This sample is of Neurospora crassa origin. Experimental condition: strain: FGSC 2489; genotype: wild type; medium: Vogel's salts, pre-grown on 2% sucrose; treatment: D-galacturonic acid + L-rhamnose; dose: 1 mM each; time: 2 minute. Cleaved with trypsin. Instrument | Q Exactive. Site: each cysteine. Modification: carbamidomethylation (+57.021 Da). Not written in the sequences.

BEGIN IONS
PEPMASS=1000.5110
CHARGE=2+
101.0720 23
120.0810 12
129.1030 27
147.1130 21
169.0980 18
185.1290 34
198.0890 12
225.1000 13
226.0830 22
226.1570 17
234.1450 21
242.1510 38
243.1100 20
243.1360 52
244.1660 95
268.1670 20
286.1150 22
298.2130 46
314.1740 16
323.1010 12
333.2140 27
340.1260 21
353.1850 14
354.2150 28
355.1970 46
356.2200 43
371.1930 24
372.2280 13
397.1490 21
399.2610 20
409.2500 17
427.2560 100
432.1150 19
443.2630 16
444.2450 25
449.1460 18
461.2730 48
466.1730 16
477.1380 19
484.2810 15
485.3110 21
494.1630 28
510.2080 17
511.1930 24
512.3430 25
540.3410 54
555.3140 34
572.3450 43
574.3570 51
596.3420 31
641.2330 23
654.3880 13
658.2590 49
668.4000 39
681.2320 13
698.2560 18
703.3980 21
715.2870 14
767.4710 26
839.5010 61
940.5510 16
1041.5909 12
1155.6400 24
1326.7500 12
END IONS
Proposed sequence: QNNGNFGINTTPAVSLQPK
Est. probability: 99%
Modifications: none; Elemental formula: C86H138N26O29; Explained intensity: 46%; Bonds covered: 10 of 18; Measured neutral mass: 1999.007 Da; Residues whose order the peaks leave open: Q1-N2, N3-I8, P12-V14
Labelled peaks:
a1	101.07
F immonium	120.08
y1-H2O	129.10
y1	147.11
b2-H2O	225.10
b2-NH3	226.08
y2-H2O	226.16
b2	243.11
y2	244.17
internal-PAV	268.17
internal-NNG	286.12
b3-NH3	340.13
y3-H2O	354.22
y3-NH3	355.20
internal-TTPA	371.19
y3	372.23
b4-NH3	397.15
y4	485.31
b5-H2O	510.21
b5-NH3	511.19
y5-NH3	555.31
y5	572.35
internal-PAVSLQ	596.34
y6-NH3	654.39
b6-NH3	658.26
b7-NH3	715.29
y8	839.50
y9	940.55
y10	1041.59
y11	1155.64